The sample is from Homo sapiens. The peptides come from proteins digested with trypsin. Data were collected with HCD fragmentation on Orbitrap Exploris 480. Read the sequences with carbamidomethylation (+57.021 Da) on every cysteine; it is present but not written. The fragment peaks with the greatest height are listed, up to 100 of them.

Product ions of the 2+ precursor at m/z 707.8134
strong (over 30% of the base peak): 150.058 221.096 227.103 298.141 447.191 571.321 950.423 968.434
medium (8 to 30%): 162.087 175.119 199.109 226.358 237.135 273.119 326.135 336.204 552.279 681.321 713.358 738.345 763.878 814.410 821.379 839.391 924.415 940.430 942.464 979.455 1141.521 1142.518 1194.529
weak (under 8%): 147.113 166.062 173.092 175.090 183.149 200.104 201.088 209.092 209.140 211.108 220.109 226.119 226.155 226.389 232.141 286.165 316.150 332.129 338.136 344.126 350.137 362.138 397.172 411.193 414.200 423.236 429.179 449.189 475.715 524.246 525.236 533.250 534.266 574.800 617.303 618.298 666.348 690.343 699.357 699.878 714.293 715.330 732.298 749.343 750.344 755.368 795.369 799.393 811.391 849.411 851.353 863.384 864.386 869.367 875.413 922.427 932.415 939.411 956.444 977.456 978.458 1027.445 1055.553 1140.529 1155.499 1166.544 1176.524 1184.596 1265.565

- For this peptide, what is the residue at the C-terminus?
  Methionine, written M.

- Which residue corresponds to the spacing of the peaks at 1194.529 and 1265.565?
  With a residue mass of 71.037, alanine (A) matches the gap of 71.036.

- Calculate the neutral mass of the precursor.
  Mass (neutral) 1413.612 Da, computed as (m/z − 1.00728) × 2.

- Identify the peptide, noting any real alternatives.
  VHVSEEGTEPEAM [99%]

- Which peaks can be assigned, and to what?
  y1 150.058; y2 221.096; y3 350.137; y4 447.191; b2 237.135; b3 336.204; b4 423.236; b5 552.279; b6 681.321; b7 738.345; b8 839.391; b9 968.434; b10++ 533.250; b11 1194.529; b12 1265.565; y3-H2O 332.129; y4-H2O 429.179; b5-H2O 534.266; b8-H2O 821.379; b8-H2O++ 411.193; b9-H2O 950.423; b9-H2O++ 475.715; b10-H2O++ 524.246; b11-H2O 1176.524; a2 209.140; a8 811.391; int. EA-CO 173.092; int. EP-CO 199.109; int. EA 201.088; int. EP-H2O 209.092; int. EP 227.103; int. PEA 298.141; int. VSE 316.150